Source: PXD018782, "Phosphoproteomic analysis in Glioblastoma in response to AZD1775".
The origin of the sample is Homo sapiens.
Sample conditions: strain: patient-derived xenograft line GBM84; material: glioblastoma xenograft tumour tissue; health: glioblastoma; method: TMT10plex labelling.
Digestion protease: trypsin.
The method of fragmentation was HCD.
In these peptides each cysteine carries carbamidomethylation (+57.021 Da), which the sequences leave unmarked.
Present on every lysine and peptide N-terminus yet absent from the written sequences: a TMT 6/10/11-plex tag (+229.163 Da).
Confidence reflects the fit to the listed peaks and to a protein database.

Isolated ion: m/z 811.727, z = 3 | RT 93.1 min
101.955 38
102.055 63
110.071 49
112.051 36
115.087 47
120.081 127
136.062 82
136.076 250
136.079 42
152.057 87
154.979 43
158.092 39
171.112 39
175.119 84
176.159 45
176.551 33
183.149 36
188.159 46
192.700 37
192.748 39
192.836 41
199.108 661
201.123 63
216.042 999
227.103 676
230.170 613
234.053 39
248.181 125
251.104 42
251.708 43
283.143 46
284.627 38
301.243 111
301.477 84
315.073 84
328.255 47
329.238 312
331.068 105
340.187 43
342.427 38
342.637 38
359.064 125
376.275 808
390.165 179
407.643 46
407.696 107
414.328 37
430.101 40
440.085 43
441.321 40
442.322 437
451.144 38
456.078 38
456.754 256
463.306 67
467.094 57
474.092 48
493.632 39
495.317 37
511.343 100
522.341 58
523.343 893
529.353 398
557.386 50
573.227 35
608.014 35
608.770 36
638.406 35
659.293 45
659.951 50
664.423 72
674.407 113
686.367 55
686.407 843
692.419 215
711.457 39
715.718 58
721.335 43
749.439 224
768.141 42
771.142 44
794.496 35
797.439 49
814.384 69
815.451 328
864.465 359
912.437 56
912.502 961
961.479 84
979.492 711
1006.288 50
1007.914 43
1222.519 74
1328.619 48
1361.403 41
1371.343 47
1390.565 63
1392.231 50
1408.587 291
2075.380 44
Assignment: VISYGDDY[Phospho]ADLPEYFK
Posterior probability: 99%
Chemical formula: C105[13C]8H164N19[15N]2O36P; Theoretical neutral mass: 2432.1595 Da; Explained intensity: 80%; Cleavages seen: 14 of 15; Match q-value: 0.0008; Source protein: Protein FAM118B (FAM118B, Q9BPY3); Organism: Homo sapiens; Order not fixed by the main ion series: A9-D10
Fragment ions:
m/z 376.275: y1
m/z 523.343: y2
m/z 686.407: y3
m/z 815.451: y4
m/z 912.502: y5
m/z 456.754: y5^2+
m/z 329.238: b1
m/z 442.322: b2
m/z 529.353: b3
m/z 692.419: b4
m/z 749.439: b5
m/z 864.465: b6
m/z 979.492: b7
m/z 1222.519: b8
m/z 1408.587: b10
m/z 797.439: y4-18
m/z 511.343: b3-18
m/z 674.407: b4-18
m/z 961.479: b7-18
m/z 1390.565: b10-18
m/z 301.243: a1
m/z 414.328: a2
m/z 664.423: a4
m/z 199.108: internal PE-28
m/z 201.123: internal IS
m/z 227.103: internal PE
m/z 251.104: internal SY
m/z 315.073: internal Y[Phospho]A
m/z 331.068: internal DY[Phospho]-28
m/z 340.187: internal LPE
m/z 359.064: internal DY[Phospho]
m/z 390.165: internal PEY
m/z 430.101: internal DY[Phospho]A
m/z 451.144: internal YGDD
m/z 474.092: internal DDY[Phospho]
m/z 102.055: immonium E
m/z 120.081: immonium F
m/z 136.076: immonium Y
m/z 216.042: immonium Y(ph)
m/z 230.170: whole tag